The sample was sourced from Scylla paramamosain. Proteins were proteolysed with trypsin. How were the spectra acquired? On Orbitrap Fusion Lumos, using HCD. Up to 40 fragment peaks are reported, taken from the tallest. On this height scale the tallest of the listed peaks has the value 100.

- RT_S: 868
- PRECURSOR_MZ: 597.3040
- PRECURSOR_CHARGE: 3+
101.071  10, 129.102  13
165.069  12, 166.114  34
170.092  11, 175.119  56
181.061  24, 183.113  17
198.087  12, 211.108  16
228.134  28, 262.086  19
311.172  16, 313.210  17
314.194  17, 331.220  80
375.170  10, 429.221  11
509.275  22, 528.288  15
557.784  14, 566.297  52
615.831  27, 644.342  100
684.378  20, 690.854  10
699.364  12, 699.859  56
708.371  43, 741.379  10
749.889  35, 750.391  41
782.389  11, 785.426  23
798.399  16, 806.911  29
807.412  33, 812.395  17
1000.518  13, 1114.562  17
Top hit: INM[+15.9949]QGVNSQTGVVDRR, probability 0.99
Calculated mass: 1788.8901 Da | Share of listed intensity explained: 71% | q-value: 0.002 | Source protein: UBC core domain-containing protein (O3P69_019331, A0AAW0SVC0) | Organism: Scylla paramamosain | Observed mass: 1788.890 Da | Residues the ladder does not order: I1-N2, S8-D14
Ion assignments: 175.12: y1; 331.22: y2; 166.11: y2 2+; 509.28: y9 2+; 566.30: y10 2+; 615.83: y11 2+; 644.34: y12 2+; 708.37: y13 2+; 228.13: b2; 375.17: b3; 313.21: y2-H2O; 314.19: y2-NH3; 429.22: y3-NH3; 528.29: y4-NH3; 684.38: y6-NH3; 785.43: y7-NH3; 1000.52: y9-NH3; 1114.56: y10-NH3; 557.78: y10-NH3 2+; 699.36: y13-H2O 2+; 699.86: y13-NH3 2+; 211.11: b2-NH3; 311.17: b3-CH4SO; 262.09: internal NM[+15.9949]; 101.07: Imm-Q